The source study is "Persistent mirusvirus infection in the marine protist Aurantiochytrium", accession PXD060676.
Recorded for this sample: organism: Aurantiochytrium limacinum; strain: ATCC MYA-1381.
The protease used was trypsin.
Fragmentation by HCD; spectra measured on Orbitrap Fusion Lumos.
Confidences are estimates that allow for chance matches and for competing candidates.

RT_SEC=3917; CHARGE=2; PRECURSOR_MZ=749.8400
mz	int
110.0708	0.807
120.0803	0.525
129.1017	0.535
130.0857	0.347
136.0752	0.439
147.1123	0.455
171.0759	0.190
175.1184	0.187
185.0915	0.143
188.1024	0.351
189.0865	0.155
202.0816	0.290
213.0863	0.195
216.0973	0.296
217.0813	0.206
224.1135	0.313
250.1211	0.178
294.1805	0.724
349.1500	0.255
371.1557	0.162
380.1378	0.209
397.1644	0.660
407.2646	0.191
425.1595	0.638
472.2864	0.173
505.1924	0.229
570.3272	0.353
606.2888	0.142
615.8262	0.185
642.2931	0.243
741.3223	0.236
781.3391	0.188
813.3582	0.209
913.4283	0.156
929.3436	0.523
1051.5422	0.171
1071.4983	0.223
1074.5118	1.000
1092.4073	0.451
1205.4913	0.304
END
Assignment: (ac)-MNHPEYDYLFK
Probability: 0.99
Calculated mass: 1497.6599 Da
Error: +3.7 ppm
Matched intensity: 66%
Bond coverage: 6 of 10
Assigned peaks: {"1074.51": "y8+", "110.07": "immonium H", "294.18": "y2+", "397.16": "a3+", "425.16": "b3+", "129.10": "y1-H2O+", "120.08": "immonium F", "929.34": "b7+", "147.11": "y1+", "1092.41": "b8+", "136.08": "immonium Y", "570.33": "y4+", "130.09": "y1-NH3+", "1205.49": "b9+", "741.32": "p-NH3++", "505.19": "int. PEYD", "407.26": "y3+", "781.34": "int. PEYDYL", "606.29": "y9++"}